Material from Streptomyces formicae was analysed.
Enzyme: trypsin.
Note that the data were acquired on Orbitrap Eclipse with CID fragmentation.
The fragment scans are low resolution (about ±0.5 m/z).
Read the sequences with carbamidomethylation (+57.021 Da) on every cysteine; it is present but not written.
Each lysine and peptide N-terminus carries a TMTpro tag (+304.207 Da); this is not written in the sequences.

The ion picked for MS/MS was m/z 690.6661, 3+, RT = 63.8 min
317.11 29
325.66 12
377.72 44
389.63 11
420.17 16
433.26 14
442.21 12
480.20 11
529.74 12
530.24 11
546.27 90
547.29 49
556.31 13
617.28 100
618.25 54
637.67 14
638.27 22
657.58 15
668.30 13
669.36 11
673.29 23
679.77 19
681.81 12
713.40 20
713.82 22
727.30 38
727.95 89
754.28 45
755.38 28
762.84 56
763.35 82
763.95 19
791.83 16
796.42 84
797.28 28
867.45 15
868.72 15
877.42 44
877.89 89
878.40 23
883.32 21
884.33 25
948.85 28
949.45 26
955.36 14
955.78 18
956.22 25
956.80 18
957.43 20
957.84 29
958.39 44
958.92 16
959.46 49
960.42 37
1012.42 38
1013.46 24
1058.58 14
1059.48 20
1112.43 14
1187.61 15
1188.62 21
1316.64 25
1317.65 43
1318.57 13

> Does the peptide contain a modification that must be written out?
None to report.

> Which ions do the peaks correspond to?
317.11 [y3]; 546.27 [y6]; 617.28 [y7]; 754.28 [y8]; 377.72 [y8 2+]; 883.32 [y9]; 442.21 [y9 2+]; 1012.42 [y10]; 556.31 [y11 2+]; 638.27 [y12 2+]; 420.17 [b1]; 668.30 [b3]; 796.42 [b4]; 959.46 [b5]; 1058.58 [b6]; 1187.61 [b7]; 1316.64 [b8]; 727.30 [b9 2+]; 763.35 [b10 2+]; 791.83 [b11 2+]; 877.89 [b13 2+]; 618.25 [y7 M+1]; 755.38 [y8 M+1]; 797.28 [b4 M+1]; 960.42 [b5 M+1]; 1013.46 [y10 M+1]

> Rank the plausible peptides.
DFTQYVEEHAGGDAAR
Probability: 0.99

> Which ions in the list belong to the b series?
b1, b3, b4, b5, b6, b7, b8, b9, b10, b11 and b13.

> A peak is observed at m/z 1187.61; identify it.
That peak, m/z 1187.61, is b7: the first 7 residues (DFTQYVE), charge 1+.